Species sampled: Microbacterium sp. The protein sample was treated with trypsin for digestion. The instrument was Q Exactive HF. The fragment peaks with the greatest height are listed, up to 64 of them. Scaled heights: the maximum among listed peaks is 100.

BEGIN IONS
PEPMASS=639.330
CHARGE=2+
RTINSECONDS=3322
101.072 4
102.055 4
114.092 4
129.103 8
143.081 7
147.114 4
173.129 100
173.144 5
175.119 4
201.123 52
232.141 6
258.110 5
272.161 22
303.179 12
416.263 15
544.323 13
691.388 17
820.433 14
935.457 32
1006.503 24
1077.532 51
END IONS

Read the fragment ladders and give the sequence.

A precursor at m/z 639.330 with charge 2+ means a neutral mass of 1276.645 Da.

y series, read from the C-terminus, starting from water plus a proton (19.018):
y1 175.119: +156.101 = R
y2 232.141: +57.022 = G
y3 303.179: +71.038 = A
y4 416.263: +113.084 = L/I
y5 544.323: +128.060 = Q
y6 691.388: +147.065 = F
y7 820.433: +129.045 = E
y8 935.457: +115.024 = D
y9 1006.503: +71.046 = A
y10 1077.532: +71.029 = A
Mass difference, last y ion to MH+: 200.12 = possibly L/I + S, or T + V (order not shown)

From a start of one proton (1.007), the b ions read from the N-terminal end:
b2 201.123: +200.116 = possibly L/I + S, or T + V (order not shown)
b3 272.161: +71.038 = A

Sequence with mass gaps: [gap 200.116]AADEFQLAGR. I and L are not distinguished.

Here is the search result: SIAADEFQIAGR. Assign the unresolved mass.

200.116 = SI (calculated 200.116)
The peptide's calculated mass is 1276.641 Da.

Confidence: near certain, 99%
Annotated peaks: 175.12 (y1 +R) | 232.14 (y2 +G) | 303.18 (y3 +A) | 416.26 (y4 +I) | 544.32 (y5 +Q) | 691.39 (y6 +F) | 820.43 (y7 +E) | 935.46 (y8 +D) | 1006.50 (y9 +A) | 1077.53 (y10 +A) | 201.12 (b2 +SI) | 272.16 (b3 +A) | 173.13 (a2) | 143.08 (int(AA)) | 258.11 (int(AAD)) | 101.07 (imm Q) | 102.06 (imm E)